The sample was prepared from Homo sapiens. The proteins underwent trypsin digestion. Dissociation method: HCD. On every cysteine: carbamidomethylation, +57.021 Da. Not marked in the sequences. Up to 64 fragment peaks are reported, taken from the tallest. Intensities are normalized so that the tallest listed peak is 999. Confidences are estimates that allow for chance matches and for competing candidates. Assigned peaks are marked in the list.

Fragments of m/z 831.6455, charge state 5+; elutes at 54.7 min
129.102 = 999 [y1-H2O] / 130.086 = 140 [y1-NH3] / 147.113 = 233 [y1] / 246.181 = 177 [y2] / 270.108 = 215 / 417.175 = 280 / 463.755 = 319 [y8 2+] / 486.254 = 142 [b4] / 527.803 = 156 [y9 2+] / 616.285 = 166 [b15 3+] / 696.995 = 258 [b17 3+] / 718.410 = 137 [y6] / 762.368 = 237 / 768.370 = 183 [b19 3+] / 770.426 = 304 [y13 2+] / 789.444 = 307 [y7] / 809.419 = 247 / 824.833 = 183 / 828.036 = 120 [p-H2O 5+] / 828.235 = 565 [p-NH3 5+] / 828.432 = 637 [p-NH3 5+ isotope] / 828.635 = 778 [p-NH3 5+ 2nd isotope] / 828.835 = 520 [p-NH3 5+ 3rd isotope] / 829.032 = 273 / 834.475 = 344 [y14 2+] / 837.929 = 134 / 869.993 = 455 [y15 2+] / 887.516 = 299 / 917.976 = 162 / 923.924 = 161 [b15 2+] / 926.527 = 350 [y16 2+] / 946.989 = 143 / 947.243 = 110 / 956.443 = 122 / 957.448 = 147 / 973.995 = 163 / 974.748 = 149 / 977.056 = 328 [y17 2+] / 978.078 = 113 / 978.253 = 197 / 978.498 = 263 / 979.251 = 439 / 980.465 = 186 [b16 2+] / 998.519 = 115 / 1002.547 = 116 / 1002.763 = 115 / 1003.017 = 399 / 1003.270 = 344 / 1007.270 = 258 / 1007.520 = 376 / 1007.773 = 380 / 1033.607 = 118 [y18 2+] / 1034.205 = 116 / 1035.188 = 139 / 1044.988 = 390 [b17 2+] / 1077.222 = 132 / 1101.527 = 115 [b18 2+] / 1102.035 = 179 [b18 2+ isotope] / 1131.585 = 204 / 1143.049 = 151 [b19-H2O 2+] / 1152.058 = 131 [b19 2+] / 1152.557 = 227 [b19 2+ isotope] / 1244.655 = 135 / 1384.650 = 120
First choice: KLEDECSELKRDIDDLELTLAKVEKEKHATENKVK (90%)
PTMs: only the fixed ones; Formula: C177H301N49O63S; Monoisotopic mass: 4153.1577 Da; Precursor error: +8.0 ppm; Matched intensity: 58%; Protein's organism: Homo sapiens; Measured neutral mass: 4153.191 Da